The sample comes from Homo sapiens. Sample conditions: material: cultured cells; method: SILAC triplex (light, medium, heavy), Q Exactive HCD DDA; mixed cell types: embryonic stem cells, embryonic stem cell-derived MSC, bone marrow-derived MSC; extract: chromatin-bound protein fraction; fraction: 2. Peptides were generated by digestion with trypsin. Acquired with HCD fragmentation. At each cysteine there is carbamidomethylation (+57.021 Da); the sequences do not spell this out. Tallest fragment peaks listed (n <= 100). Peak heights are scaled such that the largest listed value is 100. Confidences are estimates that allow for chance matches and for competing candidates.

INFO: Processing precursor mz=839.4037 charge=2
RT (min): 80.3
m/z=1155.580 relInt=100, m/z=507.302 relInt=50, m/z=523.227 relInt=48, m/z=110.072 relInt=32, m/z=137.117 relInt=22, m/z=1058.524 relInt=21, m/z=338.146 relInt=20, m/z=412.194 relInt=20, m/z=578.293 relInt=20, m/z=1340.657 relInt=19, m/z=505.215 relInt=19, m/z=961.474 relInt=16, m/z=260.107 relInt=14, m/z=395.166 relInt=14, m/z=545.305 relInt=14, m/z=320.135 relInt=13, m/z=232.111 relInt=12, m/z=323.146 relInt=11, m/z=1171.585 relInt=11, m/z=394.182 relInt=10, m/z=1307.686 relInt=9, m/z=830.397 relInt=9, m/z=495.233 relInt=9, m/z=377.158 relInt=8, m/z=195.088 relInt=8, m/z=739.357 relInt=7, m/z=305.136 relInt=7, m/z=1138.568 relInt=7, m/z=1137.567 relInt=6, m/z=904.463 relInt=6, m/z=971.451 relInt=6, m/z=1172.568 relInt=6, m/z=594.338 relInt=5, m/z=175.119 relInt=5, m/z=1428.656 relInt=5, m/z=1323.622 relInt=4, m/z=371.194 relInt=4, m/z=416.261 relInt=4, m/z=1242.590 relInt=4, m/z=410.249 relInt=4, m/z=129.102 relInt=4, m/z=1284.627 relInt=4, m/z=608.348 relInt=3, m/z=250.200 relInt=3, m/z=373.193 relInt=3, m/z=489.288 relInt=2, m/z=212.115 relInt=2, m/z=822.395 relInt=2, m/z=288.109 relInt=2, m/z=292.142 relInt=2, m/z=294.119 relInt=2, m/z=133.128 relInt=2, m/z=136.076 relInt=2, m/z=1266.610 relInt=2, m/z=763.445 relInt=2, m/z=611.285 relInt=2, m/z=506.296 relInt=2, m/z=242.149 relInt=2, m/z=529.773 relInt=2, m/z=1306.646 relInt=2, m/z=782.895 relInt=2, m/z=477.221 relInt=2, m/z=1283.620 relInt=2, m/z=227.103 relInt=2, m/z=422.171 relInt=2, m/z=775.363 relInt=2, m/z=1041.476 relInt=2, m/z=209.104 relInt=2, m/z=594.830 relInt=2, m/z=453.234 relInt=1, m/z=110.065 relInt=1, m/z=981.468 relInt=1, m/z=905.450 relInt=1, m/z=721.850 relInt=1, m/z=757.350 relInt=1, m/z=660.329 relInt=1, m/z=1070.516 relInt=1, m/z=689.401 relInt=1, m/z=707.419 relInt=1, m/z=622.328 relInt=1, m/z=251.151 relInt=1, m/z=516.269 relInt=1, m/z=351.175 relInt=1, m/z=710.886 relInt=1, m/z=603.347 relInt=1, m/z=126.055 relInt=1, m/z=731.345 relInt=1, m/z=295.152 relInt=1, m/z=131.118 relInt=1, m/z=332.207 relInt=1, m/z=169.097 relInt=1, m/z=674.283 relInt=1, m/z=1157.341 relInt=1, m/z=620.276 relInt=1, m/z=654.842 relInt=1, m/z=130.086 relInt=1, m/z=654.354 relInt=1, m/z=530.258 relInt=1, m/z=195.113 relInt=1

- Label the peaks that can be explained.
  175.119 = y1 | 416.261 = y3 | 545.305 = y4 | 660.329 = y5 | 961.474 = y8 | 1058.524 = y9 | 529.773 = y9 2+ | 1155.580 = y10 | 578.293 = y10 2+ | 1340.657 = y12 | 739.357 = y13 2+ | 338.146 = b3 | 395.166 = b4 | 523.227 = b5 | 620.276 = b6 | 1137.567 = y10-H2O | 1266.610 = y11-NH3 | 1323.622 = y12-NH3 | 320.135 = b3-H2O | 377.158 = b4-H2O | 505.215 = b5-H2O | 495.233 = a5 | 830.397 = precursor-H2O 2+ | 195.088 = internal-HG | 195.113 = internal-PP | 209.104 = internal-AH | 242.149 = internal-QI | 323.146 = internal-HGQ | 371.194 = internal-EQI | 394.182 = internal-AHGQ | 611.285 = internal-PPGPFD | 110.072 = immonium H | 1138.568 = y10-H2O 13C

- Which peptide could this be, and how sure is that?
  EAHGQPPGPFDEQIR
Confidence: very strong, 99%

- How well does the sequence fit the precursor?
  Referenced to the computed m/z of 839.4026, the error is +1.3 ppm.

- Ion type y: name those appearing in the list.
  y1, y3, y4, y5, y8, y9, y10, y12 and y13.